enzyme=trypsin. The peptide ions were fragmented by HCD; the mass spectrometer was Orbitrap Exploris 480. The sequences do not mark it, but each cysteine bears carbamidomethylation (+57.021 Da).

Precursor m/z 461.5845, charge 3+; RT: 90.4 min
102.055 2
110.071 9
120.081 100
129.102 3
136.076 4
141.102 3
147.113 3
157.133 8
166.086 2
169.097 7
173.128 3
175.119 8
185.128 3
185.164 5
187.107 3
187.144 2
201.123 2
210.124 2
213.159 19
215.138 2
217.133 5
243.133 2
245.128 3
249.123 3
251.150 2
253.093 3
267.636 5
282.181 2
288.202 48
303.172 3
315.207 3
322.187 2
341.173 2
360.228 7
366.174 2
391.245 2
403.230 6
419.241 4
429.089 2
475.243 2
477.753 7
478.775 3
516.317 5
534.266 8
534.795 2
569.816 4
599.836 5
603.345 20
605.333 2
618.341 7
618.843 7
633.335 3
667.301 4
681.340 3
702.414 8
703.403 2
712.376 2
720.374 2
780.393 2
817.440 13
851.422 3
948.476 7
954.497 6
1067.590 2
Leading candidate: FPALHDVSLDIR
Chance of being right: 0.99
PTMs: none
Elemental formula: C63H99N17O18
Error: -2.7 ppm
Bond coverage: 11 of 11
Measured neutral mass: 1381.732 Da
Marked peaks:
110.071 → Imm-H
120.081 → Imm-F
141.102 → PA-CO internal
157.133 → AL-CO internal
169.097 → PA internal
173.128 → SL-CO internal
175.119 → y1
185.128 → AL internal
187.107 → VS internal
201.123 → SL internal
217.133 → a2
245.128 → b2
251.150 → LH internal
253.093 → HD internal
282.181 → PAL internal
288.202 → y2
322.187 → ALH internal
341.173 → b6^2+
366.174 → LHD internal
403.230 → y3
419.241 → PALH internal
477.753 → y8^2+
516.317 → y4
534.266 → PALHD internal
569.816 → y10^2+
603.345 → y5
618.341 → y11^2+
618.843 → y11^2+ isotope
633.335 → PALHDV internal
681.340 → b6
702.414 → y6
817.440 → y7
954.497 → y8
1067.590 → y9